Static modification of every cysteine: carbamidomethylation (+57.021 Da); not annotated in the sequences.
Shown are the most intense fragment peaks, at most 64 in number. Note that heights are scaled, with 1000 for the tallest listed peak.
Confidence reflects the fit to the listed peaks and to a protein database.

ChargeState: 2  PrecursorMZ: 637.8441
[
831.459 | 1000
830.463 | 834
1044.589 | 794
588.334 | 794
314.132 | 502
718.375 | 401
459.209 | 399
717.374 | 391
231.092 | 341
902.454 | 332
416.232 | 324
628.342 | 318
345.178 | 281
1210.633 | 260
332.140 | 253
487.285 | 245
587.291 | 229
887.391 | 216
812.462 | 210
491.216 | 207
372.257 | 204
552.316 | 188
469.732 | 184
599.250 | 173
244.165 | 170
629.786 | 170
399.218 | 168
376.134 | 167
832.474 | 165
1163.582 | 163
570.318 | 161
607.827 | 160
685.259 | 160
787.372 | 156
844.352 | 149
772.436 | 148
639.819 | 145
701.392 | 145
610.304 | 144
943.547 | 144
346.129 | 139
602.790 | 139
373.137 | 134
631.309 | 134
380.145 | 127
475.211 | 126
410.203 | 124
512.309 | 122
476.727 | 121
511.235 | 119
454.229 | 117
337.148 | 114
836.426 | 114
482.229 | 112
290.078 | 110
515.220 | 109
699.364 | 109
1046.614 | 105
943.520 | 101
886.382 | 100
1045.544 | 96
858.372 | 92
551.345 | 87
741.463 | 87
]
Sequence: TETIIETDKPK 0.99
Theoretical neutral mass: 1273.6765 Da
Precursor mass error: -2.3 ppm
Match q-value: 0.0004
Source protein: Coatomer subunit delta (Arcn1, Q5XJY5)
Protein's organism: Mus musculus
Neutral mass: 1273.674 Da
Specificity: one end was not made by the enzyme
Residues the ladder does not order: T1-E2, P10-K11
Fragment matches:
mz,ion
244.165,y2
314.132,b3-H2O
332.140,b3
345.178,int TDK
372.257,y3
459.209,int IETD
487.285,y4
570.318,y5-H2O
588.334,y5
699.364,y6-H2O
717.374,y6
812.462,y7-H2O
830.463,y7
943.547,y8
1044.589,y9

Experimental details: The biological material was derived from Mus musculus. Experimental condition: material: sperm from caudal epididymis; time: 8 weeks old; multiplexed genotypes: Tmem232 knockout and wild type. Protein digestion was performed with trypsin. The instrument used was timsTOF Pro. Fragment m/z values are singly charged equivalents where a charge could be assigned, and as recorded otherwise.